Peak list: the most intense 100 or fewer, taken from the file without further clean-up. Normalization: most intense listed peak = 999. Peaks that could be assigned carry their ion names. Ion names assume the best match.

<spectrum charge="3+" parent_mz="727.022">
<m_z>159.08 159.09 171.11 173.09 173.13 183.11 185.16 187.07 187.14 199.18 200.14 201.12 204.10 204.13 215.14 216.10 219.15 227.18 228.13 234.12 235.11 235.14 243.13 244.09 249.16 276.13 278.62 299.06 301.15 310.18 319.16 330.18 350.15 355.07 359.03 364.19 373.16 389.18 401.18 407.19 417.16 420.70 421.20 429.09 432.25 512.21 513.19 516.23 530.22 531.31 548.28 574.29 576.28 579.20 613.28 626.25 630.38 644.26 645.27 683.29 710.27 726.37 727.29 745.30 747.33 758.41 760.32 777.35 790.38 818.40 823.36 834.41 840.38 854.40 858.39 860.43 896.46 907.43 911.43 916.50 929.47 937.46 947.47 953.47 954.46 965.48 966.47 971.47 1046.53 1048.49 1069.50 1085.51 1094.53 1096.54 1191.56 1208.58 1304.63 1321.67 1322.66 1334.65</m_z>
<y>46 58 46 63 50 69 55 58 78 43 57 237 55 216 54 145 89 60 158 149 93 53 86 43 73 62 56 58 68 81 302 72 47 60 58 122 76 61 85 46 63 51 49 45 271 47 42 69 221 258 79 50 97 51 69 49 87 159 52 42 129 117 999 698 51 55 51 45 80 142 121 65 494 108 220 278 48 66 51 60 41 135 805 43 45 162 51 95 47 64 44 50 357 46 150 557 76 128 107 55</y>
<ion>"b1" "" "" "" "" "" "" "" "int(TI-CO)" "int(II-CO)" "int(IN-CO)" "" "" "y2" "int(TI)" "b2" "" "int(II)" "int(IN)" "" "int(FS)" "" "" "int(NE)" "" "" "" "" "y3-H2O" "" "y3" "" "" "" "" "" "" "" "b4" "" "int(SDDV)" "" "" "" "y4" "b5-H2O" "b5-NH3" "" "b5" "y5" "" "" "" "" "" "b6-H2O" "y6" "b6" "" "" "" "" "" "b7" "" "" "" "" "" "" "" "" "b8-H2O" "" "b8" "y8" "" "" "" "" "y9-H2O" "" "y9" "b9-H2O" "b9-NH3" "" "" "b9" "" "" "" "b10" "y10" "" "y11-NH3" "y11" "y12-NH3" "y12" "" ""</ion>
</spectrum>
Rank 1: (+57.02)-TGANENTIINFSDDVVIDGK (0.80)
Precursor neutral mass: 2178.044 Da

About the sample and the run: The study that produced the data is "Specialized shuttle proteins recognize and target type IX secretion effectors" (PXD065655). Material from Flavobacterium johnsoniae was analysed. The sample was digested using trypsin. The instrument used was Q Exactive Plus. These are deconvoluted peaks, so an ion of higher charge, the precursor included, can appear at its 1+ m/z.